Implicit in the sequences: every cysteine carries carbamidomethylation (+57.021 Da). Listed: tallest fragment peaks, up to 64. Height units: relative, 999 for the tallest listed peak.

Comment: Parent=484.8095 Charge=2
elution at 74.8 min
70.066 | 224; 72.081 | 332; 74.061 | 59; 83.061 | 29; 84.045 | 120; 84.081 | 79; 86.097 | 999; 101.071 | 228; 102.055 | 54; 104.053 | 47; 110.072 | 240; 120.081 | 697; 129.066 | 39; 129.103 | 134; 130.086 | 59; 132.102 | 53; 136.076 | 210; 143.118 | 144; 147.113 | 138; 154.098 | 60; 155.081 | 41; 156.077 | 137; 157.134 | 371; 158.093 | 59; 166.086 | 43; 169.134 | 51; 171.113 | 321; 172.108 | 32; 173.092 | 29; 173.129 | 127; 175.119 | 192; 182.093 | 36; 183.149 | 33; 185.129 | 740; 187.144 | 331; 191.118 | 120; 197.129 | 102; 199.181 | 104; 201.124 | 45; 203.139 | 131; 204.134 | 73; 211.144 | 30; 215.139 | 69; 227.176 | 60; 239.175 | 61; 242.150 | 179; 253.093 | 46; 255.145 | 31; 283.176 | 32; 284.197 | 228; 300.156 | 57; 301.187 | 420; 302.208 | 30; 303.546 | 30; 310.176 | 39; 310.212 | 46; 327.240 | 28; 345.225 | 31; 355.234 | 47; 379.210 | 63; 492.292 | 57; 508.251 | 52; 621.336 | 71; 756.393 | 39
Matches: {"GALLITVPGK": 0.98}
PTMs: none
Calculated monoisotopic mass: 967.6066 Da
Mass error: -2.2 ppm
Cleavages seen: 6 of 9
Precursor neutral mass: 967.604 Da
Order not shown by the fragments: G1-A2, I5-V7
Assignments: immonium P 70.066 | immonium V 72.081 | immonium T 74.061 | immonium K-NH3 84.081 | immonium L/I 86.097 | a(2)+ 101.071 | b(2)+ 129.066 | y(1)-H2O+ 129.103 | y(1)-NH3+ 130.086 | y(1)+ 147.113 | y(2)+ 204.134 | b(3)+ 242.150 | y(3)-H2O+ 283.176 | y(3)+ 301.187 | a(4)+ 327.240 | b(4)+ 355.234

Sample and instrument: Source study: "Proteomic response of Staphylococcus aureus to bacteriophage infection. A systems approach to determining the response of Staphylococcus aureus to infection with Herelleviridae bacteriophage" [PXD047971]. The specimen is from Staphylococcus aureus. The study asks how a phage-resistant clinical Staphylococcus aureus strain of sequence type 239 responds to infection with a Herelleviridae phage. Exponential cultures were either infected with phage vB_SauM-515A1 at MOI 10 or left uninfected for 30 min, in three biological replicates, and analysed by proteomics alongside transcriptomics. Recorded for this sample: strain: SA191REV (sequence type 239); material: cells; medium: LB. Digestion was done with trypsin. The instrument was Q Exactive HF.